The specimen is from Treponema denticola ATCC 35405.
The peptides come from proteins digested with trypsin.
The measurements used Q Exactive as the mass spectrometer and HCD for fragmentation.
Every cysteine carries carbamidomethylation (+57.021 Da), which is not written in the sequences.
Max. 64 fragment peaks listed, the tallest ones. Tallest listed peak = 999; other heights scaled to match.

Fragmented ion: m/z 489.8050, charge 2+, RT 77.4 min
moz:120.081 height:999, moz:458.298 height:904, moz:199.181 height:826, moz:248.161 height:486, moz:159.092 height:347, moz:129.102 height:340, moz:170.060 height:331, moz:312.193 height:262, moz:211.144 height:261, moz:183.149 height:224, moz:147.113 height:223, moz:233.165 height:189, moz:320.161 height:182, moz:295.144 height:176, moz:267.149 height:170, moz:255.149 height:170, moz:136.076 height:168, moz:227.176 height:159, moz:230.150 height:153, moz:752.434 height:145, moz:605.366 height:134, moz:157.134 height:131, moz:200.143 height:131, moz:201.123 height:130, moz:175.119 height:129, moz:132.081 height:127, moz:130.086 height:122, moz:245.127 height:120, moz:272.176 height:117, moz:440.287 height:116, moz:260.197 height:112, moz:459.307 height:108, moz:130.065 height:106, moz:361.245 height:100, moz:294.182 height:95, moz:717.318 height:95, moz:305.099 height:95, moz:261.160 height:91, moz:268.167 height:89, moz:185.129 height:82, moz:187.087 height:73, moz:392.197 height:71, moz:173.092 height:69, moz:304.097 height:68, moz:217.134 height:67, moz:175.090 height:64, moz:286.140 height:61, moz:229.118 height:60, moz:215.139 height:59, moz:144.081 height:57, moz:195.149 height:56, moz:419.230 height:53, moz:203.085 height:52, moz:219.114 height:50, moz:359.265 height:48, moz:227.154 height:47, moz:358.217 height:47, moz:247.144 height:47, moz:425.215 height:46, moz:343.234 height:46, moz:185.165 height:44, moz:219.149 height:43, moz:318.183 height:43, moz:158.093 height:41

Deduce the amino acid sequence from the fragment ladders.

The precursor m/z of 489.8050 at charge 2+ translates to a neutral mass of 977.595 Da.

y fragments, read from the C-terminus, starting with one water and one proton (19.018):
y1 147.113: +128.095 = K
y2 248.161: +101.048 = T
y3 361.245: +113.084 = L/I
y4 458.298: +97.053 = P
y5 605.366: +147.068 = F
y6 752.434: +147.068 = F
Remainder from the last y ion to MH+: 226.17 = possibly L/I + L/I

These steps get as far as <226.17>FFPLTK, leaving the gaps open. Any L could be I.

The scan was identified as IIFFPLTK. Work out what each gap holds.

Gap 226.17 -> II (226.168)
Calculated mass 977.595 Da; observed 977.595 Da.

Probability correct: 99%
Fragment assignments: 147.11 y1, 248.16 y2, 361.25 y3, 458.30 y4, 605.37 y5, 752.43 y6, 227.18 b2, 129.10 y1-H2O, 130.09 y1-NH3, 230.15 y2-H2O, 343.23 y3-H2O, 440.29 y4-H2O, 294.18 y5-H2O++, 199.18 a2, 183.15 internal-PL-CO, 211.14 internal-PL, 215.14 internal-LT, 217.13 internal-FP-CO, 233.17 internal-IF-CO, 245.13 internal-FP, 261.16 internal-IF, 267.15 internal-FF-CO, 295.14 internal-FF, 312.19 internal-PLT, 392.20 internal-FFP, 120.08 immonium F